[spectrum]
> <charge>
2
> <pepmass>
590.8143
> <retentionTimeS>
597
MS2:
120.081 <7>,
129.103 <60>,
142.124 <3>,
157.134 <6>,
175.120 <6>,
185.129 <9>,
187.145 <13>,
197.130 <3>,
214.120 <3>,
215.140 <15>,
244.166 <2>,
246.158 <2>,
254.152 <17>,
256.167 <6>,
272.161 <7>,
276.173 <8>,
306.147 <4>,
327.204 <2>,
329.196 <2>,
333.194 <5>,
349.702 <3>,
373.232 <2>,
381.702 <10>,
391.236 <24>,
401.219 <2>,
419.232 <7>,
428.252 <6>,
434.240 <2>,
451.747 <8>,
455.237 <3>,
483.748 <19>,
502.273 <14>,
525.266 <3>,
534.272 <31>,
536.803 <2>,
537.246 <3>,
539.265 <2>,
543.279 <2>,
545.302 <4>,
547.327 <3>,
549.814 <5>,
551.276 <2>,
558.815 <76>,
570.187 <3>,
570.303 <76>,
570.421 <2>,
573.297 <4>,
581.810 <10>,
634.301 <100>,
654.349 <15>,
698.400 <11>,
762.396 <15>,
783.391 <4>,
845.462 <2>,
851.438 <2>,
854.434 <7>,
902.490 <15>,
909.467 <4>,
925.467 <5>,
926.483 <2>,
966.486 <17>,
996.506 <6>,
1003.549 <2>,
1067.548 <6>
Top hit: LTGFKPGM[Oxidation]SAR
Posterior probability: 0.99
Also possible: none found
Calculated mass: 1179.6070 Da | Explained intensity: 76% | Cleavages seen: 8 of 10 | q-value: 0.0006 | Order not shown by the fragments: G7-S9
Peak assignments:
imm. F: 120.081
y1: 175.120
a2: 187.145
b2-H2O: 197.130
b2: 215.140
a3: 244.166
y2: 246.158
b3-H2O: 254.152
b3: 272.161
internal FK: 276.173
internal TGF: 306.147
internal GFK: 333.194
y7-CH4SO^2+: 349.702
y7^2+: 381.702
a4: 391.236
b4-H2O: 401.219
b4: 419.232
internal TGFK: 434.240
y9-CH4SO^2+: 451.747
y8^2+: 455.237
y9^2+: 483.748
y10-CH4SO^2+: 502.273
y10-H2O^2+: 525.266
y10^2+: 534.272
y5: 537.246
b5: 547.327
parent-CH4SO^2+: 558.815
y6-CH4SO: 570.303
parent-H2O^2+: 581.810
y6: 634.301
y7-CH4SO: 698.400
y7: 762.396
y8-CH4SO: 845.462
y9-CH4SO: 902.490
y8: 909.467
y9: 966.486

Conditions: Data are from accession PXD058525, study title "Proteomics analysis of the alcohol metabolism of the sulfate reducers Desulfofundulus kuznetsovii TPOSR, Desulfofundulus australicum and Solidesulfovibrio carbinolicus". Sample details: material: cells; genotype: wild type; treatment: electron donor: ethanol; dose: 20 mM; medium: sulfate basal medium with cobalt and vitamin B12; time: mid-exponential phase. Enzymatic digestion was performed using trypsin. The peptide ions were fragmented by HCD; the mass spectrometer was Orbitrap Exploris 480.